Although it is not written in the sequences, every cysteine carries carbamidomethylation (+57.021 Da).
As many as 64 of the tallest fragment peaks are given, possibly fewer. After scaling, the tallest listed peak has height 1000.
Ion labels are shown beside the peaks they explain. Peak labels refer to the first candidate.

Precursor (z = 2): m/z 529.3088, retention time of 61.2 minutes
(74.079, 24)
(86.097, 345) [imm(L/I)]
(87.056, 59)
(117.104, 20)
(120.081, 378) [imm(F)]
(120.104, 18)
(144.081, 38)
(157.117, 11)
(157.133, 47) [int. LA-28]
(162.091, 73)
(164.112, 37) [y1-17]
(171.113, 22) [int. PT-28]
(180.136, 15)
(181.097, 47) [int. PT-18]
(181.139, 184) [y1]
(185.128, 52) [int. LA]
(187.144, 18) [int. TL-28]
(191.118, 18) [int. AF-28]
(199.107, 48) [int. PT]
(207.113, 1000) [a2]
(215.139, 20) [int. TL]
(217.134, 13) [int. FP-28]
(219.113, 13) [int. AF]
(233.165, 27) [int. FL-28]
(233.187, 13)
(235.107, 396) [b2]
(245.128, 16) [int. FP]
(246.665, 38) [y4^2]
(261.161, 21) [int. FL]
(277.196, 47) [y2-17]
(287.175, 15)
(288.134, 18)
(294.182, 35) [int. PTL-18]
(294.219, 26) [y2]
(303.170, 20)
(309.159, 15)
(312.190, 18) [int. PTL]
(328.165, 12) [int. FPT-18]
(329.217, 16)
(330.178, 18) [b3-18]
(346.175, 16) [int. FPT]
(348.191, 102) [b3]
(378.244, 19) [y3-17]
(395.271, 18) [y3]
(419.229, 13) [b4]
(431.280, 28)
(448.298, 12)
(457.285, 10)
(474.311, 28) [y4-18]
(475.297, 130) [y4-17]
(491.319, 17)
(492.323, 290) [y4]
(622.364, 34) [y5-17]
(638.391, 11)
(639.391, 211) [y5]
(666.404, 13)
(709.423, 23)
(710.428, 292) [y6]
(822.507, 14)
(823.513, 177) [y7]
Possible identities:
* SFLAFPTLR(+6.02), probability 99%
Mods: a heavy SILAC label on R9
Molecular formula: C45[13C]6H78N12O12
Precursor error: -3.1 ppm
Explained intensity: 90%
Backbone bonds with an ion: 7 of 8
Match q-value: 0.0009
Taxon: Homo sapiens
Order not shown by the fragments: S1-F2

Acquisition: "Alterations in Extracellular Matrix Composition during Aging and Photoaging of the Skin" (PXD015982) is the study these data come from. organism=Homo sapiens. Sample conditions: material: skin, hip; extract: cellular fraction (NaCl/CHAPS). Digestion protease: trypsin. Instrument: LTQ Orbitrap Velos.